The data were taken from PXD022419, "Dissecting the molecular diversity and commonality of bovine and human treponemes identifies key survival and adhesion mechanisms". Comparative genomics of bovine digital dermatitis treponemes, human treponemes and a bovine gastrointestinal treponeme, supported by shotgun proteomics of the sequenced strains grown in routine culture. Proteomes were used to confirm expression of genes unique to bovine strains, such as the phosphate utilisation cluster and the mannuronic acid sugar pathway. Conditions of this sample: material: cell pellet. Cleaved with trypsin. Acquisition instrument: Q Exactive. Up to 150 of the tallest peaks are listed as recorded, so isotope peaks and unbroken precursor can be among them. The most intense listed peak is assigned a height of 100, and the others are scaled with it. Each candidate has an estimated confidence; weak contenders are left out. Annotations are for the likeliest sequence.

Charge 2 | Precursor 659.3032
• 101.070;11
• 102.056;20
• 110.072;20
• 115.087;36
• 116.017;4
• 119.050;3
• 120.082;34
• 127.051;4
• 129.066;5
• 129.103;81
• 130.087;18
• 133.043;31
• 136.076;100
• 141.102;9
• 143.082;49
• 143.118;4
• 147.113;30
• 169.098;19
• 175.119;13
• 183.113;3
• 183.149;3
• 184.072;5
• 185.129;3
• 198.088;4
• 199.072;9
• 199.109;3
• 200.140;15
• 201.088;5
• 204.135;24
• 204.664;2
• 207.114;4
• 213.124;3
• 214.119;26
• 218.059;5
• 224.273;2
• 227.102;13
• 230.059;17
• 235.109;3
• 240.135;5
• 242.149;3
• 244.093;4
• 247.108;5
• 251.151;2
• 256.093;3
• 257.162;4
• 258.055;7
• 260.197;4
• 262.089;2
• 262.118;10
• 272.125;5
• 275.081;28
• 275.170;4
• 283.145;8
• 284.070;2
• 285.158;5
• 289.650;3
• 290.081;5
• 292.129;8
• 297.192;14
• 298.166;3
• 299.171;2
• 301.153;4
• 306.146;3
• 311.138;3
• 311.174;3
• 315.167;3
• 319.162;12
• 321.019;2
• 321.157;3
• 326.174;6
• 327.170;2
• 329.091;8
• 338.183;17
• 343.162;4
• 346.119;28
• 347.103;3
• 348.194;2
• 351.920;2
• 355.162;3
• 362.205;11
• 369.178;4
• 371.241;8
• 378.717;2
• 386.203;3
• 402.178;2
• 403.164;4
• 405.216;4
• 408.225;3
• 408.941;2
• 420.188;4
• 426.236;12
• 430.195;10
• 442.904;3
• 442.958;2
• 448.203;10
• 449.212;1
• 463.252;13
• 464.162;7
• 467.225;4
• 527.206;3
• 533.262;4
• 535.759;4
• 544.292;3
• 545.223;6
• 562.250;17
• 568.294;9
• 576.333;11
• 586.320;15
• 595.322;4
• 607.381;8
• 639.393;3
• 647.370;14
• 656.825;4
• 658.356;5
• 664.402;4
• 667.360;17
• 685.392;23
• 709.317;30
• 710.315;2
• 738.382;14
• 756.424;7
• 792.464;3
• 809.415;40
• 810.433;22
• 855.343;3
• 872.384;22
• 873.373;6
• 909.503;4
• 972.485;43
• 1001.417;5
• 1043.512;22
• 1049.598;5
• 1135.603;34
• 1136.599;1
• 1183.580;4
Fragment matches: 175.12 (y1), 338.18 (y2), 467.23 (y3), 738.38 (y6), 809.42 (y7), 405.22 (y7++), 972.49 (y8), 1043.51 (y9), 275.08 (b2), 346.12 (b3), 321.16 (y2-NH3), 449.21 (y3-H2O), 258.06 (b2-NH3), 329.09 (b3-NH3), 133.04 (a1), 242.15 (int AAV), 306.15 (int AYA), 420.19 (int NAYA), 102.06 (immonium E), 136.08 (immonium Y)
Peptide call: C(+57.02)NAYAAVTEYR (prob. 99%)
Molecular formula: C56H84N16O19S
Theoretical neutral mass: 1316.5819 Da
Cleavages seen: 7 of 10
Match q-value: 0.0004
Likely co-fragmented peptide: AAAAEPAKEPEVYALTSGAK, 3+, precursor 658.68. Ions: 143.08 (b2), 147.11 (y1), 214.12 (b3), 275.17 (y3), 285.16 (b4), 362.21 (y4), 463.25 (y5), 576.33 (y6), 647.37 (y7), 810.43 (y8), 909.50 (y9), 1135.60 (y11)